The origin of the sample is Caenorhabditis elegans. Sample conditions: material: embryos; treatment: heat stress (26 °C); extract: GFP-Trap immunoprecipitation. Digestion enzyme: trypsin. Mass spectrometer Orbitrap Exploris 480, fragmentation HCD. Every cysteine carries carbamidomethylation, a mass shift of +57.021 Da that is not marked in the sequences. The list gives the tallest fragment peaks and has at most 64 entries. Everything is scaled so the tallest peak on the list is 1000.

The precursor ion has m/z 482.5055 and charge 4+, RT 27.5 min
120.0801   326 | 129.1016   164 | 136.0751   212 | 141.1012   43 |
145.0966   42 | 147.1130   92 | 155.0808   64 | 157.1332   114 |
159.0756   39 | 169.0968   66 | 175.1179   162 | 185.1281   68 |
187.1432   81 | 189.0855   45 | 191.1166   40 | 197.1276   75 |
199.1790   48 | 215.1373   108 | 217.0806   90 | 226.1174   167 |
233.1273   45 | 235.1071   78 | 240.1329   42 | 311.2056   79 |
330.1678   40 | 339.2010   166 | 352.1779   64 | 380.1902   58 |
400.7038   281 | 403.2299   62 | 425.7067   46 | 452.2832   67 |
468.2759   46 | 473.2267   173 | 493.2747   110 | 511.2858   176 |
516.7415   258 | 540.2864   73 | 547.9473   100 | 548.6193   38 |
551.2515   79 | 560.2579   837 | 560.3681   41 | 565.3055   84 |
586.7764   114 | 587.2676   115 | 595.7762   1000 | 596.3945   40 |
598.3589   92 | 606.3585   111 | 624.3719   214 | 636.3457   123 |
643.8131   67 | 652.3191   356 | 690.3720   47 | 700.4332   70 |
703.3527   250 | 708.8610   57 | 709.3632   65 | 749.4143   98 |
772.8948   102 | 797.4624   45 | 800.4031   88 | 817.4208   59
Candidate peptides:
1. ITAPGALLASSSSSSEHRR (very strong, 99%)
Calculated mass: 1925.9919 Da
Intensity explained: 65%
Cleavages seen: 11 of 18
Protein: SAM domain-containing protein (CELE_F53F8.5, O62258)
Protein positions: 91-109
Organism: Caenorhabditis elegans
Neutral mass: 1925.993 Da
Residues whose order the peaks leave open: I1-T2, G5-A6, S12-E16, H17-R18
Explained peaks: 175.1179: y1 | 468.2759: y3 | 473.2267: y8(2+) | 516.7415: y9(2+) | 560.2579: y10(2+) | 595.7762: y11(2+) | 652.3191: y12(2+) | 708.8610: y13(2+) | 772.8948: y15(2+) | 547.9473: y16(3+) | 215.1373: b2 | 511.2858: b6 | 624.3719: b7 | 551.2515: y10-H2O(2+) | 586.7764: y11-H2O(2+) | 587.2676: y11-NH3(2+) | 643.8131: y12-NH3(2+) | 197.1276: b2-H2O | 493.2747: b6-H2O | 606.3585: b7-H2O | 187.1432: a2 | 141.1012: internal AP-CO | 155.0808: internal PG | 157.1332: internal AL-CO | 159.0756: internal AS | 169.0968: internal AP | 185.1281: internal AL | 189.0855: internal SE-CO | 217.0806: internal SE | 226.1174: internal APG | 339.2010: internal PGAL | 452.2832: internal PGALL | 709.3632: y13(2+) iso1